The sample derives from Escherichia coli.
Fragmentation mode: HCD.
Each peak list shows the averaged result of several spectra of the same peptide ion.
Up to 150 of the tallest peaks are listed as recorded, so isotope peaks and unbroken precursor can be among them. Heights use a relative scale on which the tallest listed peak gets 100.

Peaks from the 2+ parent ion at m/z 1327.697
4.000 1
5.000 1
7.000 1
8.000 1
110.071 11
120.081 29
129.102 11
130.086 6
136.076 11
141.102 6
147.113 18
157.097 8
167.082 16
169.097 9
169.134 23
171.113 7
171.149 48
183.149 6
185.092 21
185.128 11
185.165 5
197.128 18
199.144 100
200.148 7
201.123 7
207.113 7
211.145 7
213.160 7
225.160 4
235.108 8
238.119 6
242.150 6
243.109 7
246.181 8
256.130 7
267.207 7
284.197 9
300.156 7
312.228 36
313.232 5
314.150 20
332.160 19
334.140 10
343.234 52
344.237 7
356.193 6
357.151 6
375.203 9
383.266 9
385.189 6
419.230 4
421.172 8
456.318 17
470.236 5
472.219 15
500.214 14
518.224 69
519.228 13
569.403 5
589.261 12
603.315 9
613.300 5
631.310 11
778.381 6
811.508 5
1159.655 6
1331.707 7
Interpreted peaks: y1 (147.113) | y2 (246.181) | y3 (343.234) | y4 (456.318) | y5 (569.403) | y7 (811.508) | y10 (1159.655) | y12 (1331.707) | b2 (199.144) | b3 (312.228) | b4 (383.266) | y1-H2O (129.102) | y1-NH3 (130.086) | a2 (171.149) | int AP-CO (141.102) | int PS-CO (157.097) | int PS-H2O (167.082) | int AP (169.097) | int PV-CO (169.134) | int LP-CO (183.149) | int PS (185.092) | int IA (185.128) | int VI-CO (185.165) | int PV (197.128) | int SF-CO (207.113) | int LP (211.145) | int VI (213.160) | int SF (235.108) | int APS-H2O (238.119) | int QL (242.150) | int NQ (243.109) | int APS (256.130) | int VIA (284.197) | int ADI (300.156) | int PSF-H2O (314.150) | int PSF (332.160) | int FAD (334.140) | int NQL (356.193) | int NNQ (357.151) | int SFAD (421.172) | int NNQL (470.236) | int PSFAD (518.224) | int PSFADI (631.310) | immonium F (120.081) | immonium Y (136.076) | b2 isotope (200.148) | b3 isotope (313.232) | y3 isotope (344.237) | int PSFAD isotope (519.228)
Peptide matches:
  VVIAPSFADIFYGN[Deamidated]SFNNQLLPVK, moderate, 80%
  VVIAPSFADIFYGNSFN[Deamidated]NQLLPVK, very weak, 10%
Organism: Escherichia coli